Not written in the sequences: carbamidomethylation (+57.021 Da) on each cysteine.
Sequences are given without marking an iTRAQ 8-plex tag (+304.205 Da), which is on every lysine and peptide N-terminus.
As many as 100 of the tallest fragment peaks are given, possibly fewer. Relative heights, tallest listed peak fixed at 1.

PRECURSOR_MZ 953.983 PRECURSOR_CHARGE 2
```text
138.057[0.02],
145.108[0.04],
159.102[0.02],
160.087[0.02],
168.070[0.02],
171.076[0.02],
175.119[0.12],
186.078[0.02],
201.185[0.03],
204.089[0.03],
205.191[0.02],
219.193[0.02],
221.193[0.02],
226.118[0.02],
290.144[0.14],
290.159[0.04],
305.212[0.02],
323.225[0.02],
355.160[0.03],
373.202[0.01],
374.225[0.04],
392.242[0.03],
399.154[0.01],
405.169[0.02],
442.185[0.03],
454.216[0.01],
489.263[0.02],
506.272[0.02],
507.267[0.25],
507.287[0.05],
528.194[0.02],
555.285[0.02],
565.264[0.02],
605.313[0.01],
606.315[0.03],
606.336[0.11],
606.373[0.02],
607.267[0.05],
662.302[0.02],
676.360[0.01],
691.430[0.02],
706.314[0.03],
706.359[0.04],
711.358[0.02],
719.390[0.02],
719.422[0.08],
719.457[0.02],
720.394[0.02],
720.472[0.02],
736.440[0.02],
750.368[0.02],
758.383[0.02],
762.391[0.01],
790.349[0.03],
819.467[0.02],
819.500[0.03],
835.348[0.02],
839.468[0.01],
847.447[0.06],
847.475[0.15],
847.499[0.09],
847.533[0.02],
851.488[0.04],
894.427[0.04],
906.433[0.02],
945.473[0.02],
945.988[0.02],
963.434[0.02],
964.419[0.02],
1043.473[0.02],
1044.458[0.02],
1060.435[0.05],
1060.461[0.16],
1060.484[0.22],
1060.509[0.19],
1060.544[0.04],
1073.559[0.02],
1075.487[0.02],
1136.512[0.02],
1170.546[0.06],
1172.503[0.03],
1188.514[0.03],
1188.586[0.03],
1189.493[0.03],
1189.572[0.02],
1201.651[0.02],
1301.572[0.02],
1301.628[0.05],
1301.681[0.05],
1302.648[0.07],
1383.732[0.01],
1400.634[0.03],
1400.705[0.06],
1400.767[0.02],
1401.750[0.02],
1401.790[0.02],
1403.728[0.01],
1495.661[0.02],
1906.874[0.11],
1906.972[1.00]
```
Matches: {"SDVLQPGAEVTTDDR": "very high"}
Mods: only the fixed ones
Theoretical neutral mass: 1905.9587 Da
Explained intensity: 32%
Bonds covered: 12 of 14
Organism: Felis catus
Measured neutral mass: 1905.951 Da
Interpreted peaks: 175.12 = y(1), 290.14 = y(2), 405.17 = y(3), 607.27 = y(5), 963.43 = y(9), 1060.48 = y(10), 1301.63 = y(12), 1400.71 = y(13), 392.24 = b(1), 507.27 = b(2), 606.34 = b(3), 719.42 = b(4), 847.48 = b(5), 1201.65 = b(9), 1401.75 = b(11), 1043.47 = y(10)-NH3, 1170.55 = y(11)-H2O, 489.26 = b(2)-H2O, 1383.73 = b(11)-H2O, 691.43 = a(4), 945.47 = precursor-NH3²⁺, 226.12 = int. PGA, 355.16 = int. PGAE, 305.21 = tag ion

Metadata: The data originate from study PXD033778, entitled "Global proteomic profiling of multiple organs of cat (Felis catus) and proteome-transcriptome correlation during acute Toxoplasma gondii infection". This one is from Felis catus. Sample conditions: time: 7 days post-infection. Digestion of the proteins employed trypsin. Spectrometer: TripleTOF 5600.